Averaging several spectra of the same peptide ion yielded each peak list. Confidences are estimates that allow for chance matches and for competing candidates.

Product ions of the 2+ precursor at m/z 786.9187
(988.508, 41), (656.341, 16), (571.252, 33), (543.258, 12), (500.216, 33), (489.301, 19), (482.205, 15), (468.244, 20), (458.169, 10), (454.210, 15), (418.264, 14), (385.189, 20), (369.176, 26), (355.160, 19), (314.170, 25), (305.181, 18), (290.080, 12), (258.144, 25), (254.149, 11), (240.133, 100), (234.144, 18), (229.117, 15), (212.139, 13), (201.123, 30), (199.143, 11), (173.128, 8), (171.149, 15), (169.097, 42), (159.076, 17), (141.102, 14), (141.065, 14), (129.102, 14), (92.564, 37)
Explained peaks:
y(2) +SK: 234.144
y(3) +A: 305.181
y(4) +L: 418.264
y(5) +A: 489.301
y(10): 988.508
b(2) +GT: 159.076
b(3) +V: 258.144
y(1)-H2O: 129.102
b(2)-H2O: 141.065
b(3)-H2O: 240.133
int. CDA: 290.080
int. VVD: 314.170
int. PALC: 385.189
int. PALCD: 500.216
int. PALCDA: 571.252
Proposed peptide: GTVVDIPALCDALASK (good)
Molecular formula: C68H117N17O23S | Theoretical neutral mass: 1571.8229 Da | Explained intensity: 55% | Protein: D-3-phosphoglycerate dehydrogenase (serA, P0A9T0) | Residues: 241-256 | Taxon: Escherichia coli | Order not shown by the fragments: G1-T2, V4-I6, P7-D11, S15-K16

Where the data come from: Taxon: Escherichia coli. Fragmentation technique: HCD.